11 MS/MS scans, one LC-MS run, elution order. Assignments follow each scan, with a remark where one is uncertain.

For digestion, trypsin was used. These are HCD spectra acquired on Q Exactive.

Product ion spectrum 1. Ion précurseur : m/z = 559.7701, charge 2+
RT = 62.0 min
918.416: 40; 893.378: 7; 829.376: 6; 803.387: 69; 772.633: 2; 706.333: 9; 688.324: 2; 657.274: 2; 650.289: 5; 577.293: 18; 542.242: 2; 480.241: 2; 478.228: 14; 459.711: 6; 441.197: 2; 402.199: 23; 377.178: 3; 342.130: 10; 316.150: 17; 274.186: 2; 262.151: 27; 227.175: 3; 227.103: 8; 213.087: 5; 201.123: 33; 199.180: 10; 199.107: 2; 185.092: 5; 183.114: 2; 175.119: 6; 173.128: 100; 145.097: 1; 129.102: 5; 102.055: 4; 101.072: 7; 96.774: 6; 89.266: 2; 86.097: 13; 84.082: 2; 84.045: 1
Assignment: no reliable match

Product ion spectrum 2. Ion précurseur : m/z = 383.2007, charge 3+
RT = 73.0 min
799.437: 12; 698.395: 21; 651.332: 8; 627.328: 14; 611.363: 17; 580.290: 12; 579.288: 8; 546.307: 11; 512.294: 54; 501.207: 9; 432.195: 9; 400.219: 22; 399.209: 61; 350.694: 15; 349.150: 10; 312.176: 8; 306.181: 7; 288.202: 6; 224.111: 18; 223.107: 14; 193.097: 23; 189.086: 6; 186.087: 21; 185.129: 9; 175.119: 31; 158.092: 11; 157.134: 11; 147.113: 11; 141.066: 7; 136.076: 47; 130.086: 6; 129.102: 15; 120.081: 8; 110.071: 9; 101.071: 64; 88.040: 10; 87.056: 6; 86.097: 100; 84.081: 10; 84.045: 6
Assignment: (cam)-AGYTSVISHR
Match confidence: moderate
Lower-ranked matches: n/a
Peak annotations: 86.097 -> immonium L/I; 101.071 -> a1; 110.071 -> immonium H; 136.076 -> immonium Y; 158.092 -> a2; 175.119 -> y1; 186.087 -> b2; 189.086 -> int. TS; 306.181 -> y5(2+); 312.176 -> y2; 349.150 -> b3; 399.209 -> y3; 512.294 -> y4; 611.363 -> y5; 698.395 -> y6; 799.437 -> y7

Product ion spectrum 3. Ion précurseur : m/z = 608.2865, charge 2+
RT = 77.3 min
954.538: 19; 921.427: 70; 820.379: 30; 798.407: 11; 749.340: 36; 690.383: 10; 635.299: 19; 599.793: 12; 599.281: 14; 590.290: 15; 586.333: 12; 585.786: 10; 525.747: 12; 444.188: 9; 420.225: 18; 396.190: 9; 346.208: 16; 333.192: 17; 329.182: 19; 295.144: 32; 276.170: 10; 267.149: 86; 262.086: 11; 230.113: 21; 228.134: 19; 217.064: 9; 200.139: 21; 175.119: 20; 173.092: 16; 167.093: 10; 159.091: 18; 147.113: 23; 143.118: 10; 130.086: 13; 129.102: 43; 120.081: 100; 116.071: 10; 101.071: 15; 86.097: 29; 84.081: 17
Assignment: FFTANSSDAGAK
Match confidence: very high
Lower-ranked matches: n/a
Elemental formula: C53H78N14O19
Calculated mass: 1214.5568 Da
Peak annotations: 84.081 -> immonium K-17; 120.081 -> immonium F; 129.102 -> y1-18; 130.086 -> y1-17; 147.113 -> y1; 173.092 -> int. TA; 200.139 -> y2-18; 267.149 -> a2; 295.144 -> b2; 329.182 -> y4-17; 346.208 -> y4; 396.190 -> b3; 525.747 -> y11-18(2+); 599.281 -> p-18(2+); 635.299 -> y7; 749.340 -> y8; 820.379 -> y9; 921.427 -> y10

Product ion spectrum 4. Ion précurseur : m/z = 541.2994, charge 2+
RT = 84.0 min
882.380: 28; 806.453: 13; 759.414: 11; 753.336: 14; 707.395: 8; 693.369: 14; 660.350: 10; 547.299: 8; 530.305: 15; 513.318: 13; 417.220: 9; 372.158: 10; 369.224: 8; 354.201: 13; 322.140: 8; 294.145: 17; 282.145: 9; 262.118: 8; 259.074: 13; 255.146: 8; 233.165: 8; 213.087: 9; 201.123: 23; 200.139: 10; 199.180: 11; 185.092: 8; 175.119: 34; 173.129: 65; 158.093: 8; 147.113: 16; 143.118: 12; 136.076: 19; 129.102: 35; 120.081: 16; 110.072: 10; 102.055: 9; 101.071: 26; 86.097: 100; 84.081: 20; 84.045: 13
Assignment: GFGIH(cam)AAPVR
Match confidence: low
Lower-ranked matches: n/a
Peak annotations: 86.097 -> immonium L/I; 110.072 -> immonium H; 120.081 -> immonium F; 158.093 -> y1-17; 175.119 -> y1; 262.118 -> b3; 354.201 -> y6(2+); 513.318 -> y5; 707.395 -> y6

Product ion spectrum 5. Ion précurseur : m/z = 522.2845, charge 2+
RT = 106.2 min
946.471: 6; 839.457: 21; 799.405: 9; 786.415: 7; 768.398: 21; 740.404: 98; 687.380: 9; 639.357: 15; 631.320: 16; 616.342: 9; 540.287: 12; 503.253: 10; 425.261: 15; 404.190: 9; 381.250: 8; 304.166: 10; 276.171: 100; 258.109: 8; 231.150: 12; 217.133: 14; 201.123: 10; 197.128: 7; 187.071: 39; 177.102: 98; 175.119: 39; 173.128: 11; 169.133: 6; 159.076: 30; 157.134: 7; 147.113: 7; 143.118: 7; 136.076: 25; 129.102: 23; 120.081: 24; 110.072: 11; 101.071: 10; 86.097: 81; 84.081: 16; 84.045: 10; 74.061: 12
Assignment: (cam)-FVTVDLHR
Match confidence: moderate
Lower-ranked matches: n/a
Peak annotations: 74.061 -> immonium T; 86.097 -> immonium L/I; 110.072 -> immonium H; 120.081 -> immonium F; 173.128 -> int. VT-28; 175.119 -> y1; 177.102 -> a1; 201.123 -> int. VT; 276.171 -> a2; 304.166 -> b2; 425.261 -> y3; 540.287 -> y4; 639.357 -> y5; 740.404 -> y6

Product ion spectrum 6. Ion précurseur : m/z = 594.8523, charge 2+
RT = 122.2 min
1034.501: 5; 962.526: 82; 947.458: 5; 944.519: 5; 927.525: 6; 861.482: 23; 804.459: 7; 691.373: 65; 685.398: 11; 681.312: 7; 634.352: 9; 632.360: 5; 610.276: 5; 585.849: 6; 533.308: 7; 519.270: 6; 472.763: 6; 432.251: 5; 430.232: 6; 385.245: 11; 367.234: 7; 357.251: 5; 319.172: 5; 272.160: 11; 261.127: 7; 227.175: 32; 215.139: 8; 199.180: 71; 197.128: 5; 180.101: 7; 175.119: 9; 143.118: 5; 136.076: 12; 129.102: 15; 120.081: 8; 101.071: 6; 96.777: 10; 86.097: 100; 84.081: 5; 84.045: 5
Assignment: not identified

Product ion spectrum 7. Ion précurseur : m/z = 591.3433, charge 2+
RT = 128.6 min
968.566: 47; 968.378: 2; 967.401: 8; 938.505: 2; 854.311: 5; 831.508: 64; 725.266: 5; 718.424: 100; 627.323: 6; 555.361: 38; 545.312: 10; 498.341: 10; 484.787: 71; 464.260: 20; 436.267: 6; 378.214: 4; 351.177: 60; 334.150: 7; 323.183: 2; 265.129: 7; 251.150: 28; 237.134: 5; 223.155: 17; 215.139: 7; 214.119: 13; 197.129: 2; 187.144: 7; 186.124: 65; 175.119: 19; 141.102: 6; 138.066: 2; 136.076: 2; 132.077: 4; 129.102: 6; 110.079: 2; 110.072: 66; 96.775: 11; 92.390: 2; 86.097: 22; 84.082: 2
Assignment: (cam)-GVHLYGPLLR
Match confidence: moderate
Lower-ranked matches: n/a
Peak annotations: 86.097 -> immonium L/I; 110.072 -> immonium H; 136.076 -> immonium Y; 175.119 -> y1; 186.124 -> a2; 214.119 -> b2; 223.155 -> int. HL-28; 237.134 -> int. VH; 251.150 -> int. HL; 323.183 -> a3; 351.177 -> b3; 436.267 -> a4; 464.260 -> b4; 484.787 -> y8(2+); 498.341 -> y4; 555.361 -> y5; 627.323 -> b5; 718.424 -> y6; 831.508 -> y7; 968.566 -> y8

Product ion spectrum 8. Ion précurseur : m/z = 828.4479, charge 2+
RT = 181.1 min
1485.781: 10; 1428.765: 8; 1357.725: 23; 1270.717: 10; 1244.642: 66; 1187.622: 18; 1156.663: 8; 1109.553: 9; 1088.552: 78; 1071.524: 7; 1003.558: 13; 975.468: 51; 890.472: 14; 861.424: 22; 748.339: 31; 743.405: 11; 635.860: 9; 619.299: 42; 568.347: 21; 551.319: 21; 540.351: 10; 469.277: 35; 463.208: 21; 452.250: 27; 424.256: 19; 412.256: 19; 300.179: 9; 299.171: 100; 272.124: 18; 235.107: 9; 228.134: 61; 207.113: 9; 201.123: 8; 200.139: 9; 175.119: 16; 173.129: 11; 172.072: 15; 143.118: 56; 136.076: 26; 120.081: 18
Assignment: (cam)-LGALGVLNLEGVQC(cam)R
Match confidence: moderate
Lower-ranked matches: n/a
Peak annotations: 143.118 -> a1; 175.119 -> y1; 200.139 -> a2; 228.134 -> b2; 299.171 -> b3; 412.256 -> b4; 463.208 -> y3; 469.277 -> b5; 540.351 -> a6; 568.347 -> b6; 619.299 -> y5; 748.339 -> y6; 861.424 -> y7; 975.468 -> y8; 1071.524 -> y9-17; 1088.552 -> y9; 1187.622 -> y10; 1244.642 -> y11; 1357.725 -> y12; 1428.765 -> y13; 1485.781 -> y14

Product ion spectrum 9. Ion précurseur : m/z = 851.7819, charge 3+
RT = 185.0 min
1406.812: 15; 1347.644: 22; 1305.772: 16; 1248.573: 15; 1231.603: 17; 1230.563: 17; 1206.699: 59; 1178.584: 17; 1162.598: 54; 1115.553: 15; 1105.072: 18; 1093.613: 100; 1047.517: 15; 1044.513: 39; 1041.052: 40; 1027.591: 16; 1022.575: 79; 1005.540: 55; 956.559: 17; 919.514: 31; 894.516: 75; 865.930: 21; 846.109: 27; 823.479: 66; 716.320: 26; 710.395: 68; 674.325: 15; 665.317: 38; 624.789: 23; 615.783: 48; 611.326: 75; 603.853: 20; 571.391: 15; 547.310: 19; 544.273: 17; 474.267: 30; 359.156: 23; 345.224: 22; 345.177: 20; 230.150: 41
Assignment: LAC(cam)GDPLPEPTPVLHRLE(me)LDSPL
Match confidence: very low
Lower-ranked matches: LAC(cam)GDPLPEPTPVLHR(me)LELDSPL (very low)
Same sequence; the site is what is uncertain.
Peak annotations for the leading candidate: 547.310 -> y9(2+); 603.853 -> y10(2+); 956.559 -> y8; 1005.540 -> b18(2+); 1093.613 -> y9; 1206.699 -> y10; 1305.772 -> y11

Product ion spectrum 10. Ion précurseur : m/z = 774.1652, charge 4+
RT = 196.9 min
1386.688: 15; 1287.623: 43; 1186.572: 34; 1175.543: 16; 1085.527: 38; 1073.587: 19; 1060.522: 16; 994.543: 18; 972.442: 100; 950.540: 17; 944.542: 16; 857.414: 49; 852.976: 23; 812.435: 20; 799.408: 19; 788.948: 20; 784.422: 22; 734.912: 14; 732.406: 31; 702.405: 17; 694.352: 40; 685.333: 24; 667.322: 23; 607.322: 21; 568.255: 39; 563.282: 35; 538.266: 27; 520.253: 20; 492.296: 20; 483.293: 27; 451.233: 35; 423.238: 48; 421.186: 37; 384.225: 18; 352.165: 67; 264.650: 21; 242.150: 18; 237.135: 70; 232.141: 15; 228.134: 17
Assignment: HVPPPVGDPTKPLQLQVTTLDYSDFLGR isolated at M+3
Match confidence: very high
Lower-ranked matches: n/a
Elemental formula: C141H220N36O42
Calculated mass: 3089.6186 Da
Peak annotations: 228.134 -> int. QV; 232.141 -> y2; 237.135 -> b2; 242.150 -> int. LQ; 264.650 -> b5(2+); 483.293 -> int. LQLQ; 492.296 -> y4; 563.282 -> int. PPPVGD; 607.322 -> y5; 685.333 -> y12-17(2+); 694.352 -> y6; 732.406 -> b14(2+); 788.948 -> b15(2+); 799.408 -> b8; 852.976 -> b16(2+); 857.414 -> y7; 972.442 -> y8; 994.543 -> b19-18(2+); 1085.527 -> y9; 1186.572 -> y10; 1287.623 -> y11; 1386.688 -> y12

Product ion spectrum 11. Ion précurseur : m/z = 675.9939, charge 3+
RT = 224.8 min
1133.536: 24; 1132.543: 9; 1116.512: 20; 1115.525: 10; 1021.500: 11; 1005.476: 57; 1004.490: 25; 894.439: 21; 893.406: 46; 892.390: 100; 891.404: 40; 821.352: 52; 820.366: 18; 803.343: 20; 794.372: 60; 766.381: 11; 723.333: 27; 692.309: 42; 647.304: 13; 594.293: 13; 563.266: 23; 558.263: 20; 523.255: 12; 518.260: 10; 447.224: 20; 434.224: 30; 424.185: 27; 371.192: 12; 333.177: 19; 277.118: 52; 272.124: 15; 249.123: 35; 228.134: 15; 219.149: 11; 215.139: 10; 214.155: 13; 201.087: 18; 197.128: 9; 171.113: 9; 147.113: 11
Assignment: FEFVAEAVQLAQ(deam)EETGEK
Match confidence: high
Lower-ranked matches: n/a
Elemental formula: C90H136N20O33
Calculated mass: 2024.9579 Da
Peak annotations: 147.113 -> y1; 171.113 -> int. VA; 201.087 -> int. AE; 228.134 -> int. VQ; 249.123 -> a2; 272.124 -> int. AEA; 277.118 -> b2; 333.177 -> y3; 371.192 -> int. VAEA; 424.185 -> b3; 434.224 -> y4; 447.224 -> int. EFVA; 523.255 -> b4; 558.263 -> y10-18(2+); 563.266 -> y5; 594.293 -> b5; 692.309 -> y6; 723.333 -> b6; 766.381 -> a7; 794.372 -> b7; 803.343 -> y7-18; 821.352 -> y7; 892.390 -> y8; 1005.476 -> y9; 1021.500 -> b9; 1115.525 -> y10-18; 1116.512 -> y10-17; 1133.536 -> y10